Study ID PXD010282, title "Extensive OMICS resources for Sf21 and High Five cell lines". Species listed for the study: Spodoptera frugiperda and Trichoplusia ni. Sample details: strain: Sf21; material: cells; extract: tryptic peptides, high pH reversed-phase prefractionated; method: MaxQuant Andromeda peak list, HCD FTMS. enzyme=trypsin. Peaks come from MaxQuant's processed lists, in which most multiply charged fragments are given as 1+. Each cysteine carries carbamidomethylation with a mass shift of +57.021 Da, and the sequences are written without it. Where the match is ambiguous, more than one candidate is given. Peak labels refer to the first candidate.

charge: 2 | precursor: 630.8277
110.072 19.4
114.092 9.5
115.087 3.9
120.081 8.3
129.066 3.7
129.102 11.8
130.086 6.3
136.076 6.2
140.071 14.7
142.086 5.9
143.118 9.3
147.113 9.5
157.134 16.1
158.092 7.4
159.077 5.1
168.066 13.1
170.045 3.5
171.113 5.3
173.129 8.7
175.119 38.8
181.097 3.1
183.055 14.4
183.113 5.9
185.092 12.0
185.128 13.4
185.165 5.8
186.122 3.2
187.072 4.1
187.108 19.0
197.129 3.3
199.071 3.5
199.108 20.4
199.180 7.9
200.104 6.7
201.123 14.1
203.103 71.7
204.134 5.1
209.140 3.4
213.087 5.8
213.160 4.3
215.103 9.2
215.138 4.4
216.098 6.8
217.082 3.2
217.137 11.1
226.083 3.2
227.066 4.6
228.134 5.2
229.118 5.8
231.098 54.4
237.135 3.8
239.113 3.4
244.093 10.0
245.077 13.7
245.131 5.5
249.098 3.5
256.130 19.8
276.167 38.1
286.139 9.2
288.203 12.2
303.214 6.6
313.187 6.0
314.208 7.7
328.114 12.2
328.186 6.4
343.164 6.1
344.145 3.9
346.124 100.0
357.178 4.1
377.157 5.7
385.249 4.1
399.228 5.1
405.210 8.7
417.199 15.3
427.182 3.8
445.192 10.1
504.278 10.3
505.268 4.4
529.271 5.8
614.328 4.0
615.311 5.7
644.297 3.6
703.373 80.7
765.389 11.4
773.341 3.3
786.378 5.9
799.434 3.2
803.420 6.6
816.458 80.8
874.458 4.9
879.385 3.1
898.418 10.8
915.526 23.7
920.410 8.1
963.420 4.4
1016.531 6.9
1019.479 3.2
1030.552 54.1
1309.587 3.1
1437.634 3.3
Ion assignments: 175.119 (y(1)), 276.167 (y(2)), 405.210 (y(3)), 504.278 (y(4)), 703.373 (y(6)), 816.458 (y(7)), 915.526 (y(8)), 1030.552 (y(9)), 231.098 (b(2)), 346.124 (b(3)), 445.192 (b(4)), 158.092 (y(1)-NH3), 614.328 (y(5)-H2O), 615.311 (y(5)-NH3), 799.434 (y(7)-NH3), 213.087 (b(2)-H2O), 328.114 (b(3)-H2O), 427.182 (b(4)-H2O), 203.103 (a(2)), 417.199 (a(4)), 157.134 (internal-LA-CO), 185.128 (internal-LA), 185.165 (internal-VL-CO), 187.108 (internal-DV-CO), 200.104 (internal-AQ), 201.123 (internal-VE-CO), 213.160 (internal-VL), 215.103 (internal-DV), 217.082 (internal-ED-CO), 227.066 (internal-ED-H2O), 228.134 (internal-QV), 229.118 (internal-VE), 245.077 (internal-ED), 313.187 (internal-LAQ), 328.186 (internal-DVL), 344.145 (internal-EDV), 357.178 (internal-QVE)
Hits: {"TEDVLAQVETR": "very high"}
PTMs: none | Molecular formula: C52H89N15O21 | Calculated monoisotopic mass: 1259.6357 Da | Precursor mass error: +4.0 ppm | Intensity explained: 63% | Backbone bonds with an ion: 8 of 10 | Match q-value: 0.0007 | Residues the ladder does not order: T1-E2, A6-Q7